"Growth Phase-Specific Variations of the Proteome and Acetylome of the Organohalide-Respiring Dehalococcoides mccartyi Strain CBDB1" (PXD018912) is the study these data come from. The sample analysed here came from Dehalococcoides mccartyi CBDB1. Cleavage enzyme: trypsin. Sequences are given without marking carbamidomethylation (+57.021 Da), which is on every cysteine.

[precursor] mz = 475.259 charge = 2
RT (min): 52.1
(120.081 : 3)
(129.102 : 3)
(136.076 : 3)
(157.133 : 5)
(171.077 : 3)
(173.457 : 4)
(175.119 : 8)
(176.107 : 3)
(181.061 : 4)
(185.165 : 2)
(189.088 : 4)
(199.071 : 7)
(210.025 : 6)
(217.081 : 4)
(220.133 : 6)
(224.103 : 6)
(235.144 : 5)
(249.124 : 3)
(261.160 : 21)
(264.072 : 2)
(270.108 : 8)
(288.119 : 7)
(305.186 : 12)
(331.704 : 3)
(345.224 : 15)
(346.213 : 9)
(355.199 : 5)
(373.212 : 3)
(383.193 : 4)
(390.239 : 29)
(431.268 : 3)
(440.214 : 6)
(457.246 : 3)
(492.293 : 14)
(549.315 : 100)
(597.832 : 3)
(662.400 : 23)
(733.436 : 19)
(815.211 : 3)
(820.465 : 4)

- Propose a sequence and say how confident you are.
  ESALGFAVR
ID confidence: 0.99
Other candidates: none

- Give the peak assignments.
  y1	175.12
y3	345.22
y4	492.29
y5	549.32
y6	662.40
y6++	331.70
y7	733.44
y8	820.47
b2	217.08
b3	288.12
b2-H2O	199.07
b3-H2O	270.11
b4-H2O	383.19
b5-H2O	440.21
a2	189.09
imm F	120.08

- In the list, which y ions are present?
  y1, y3, y4, y5, y6, y7 and y8.

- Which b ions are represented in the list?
  b2 and b3.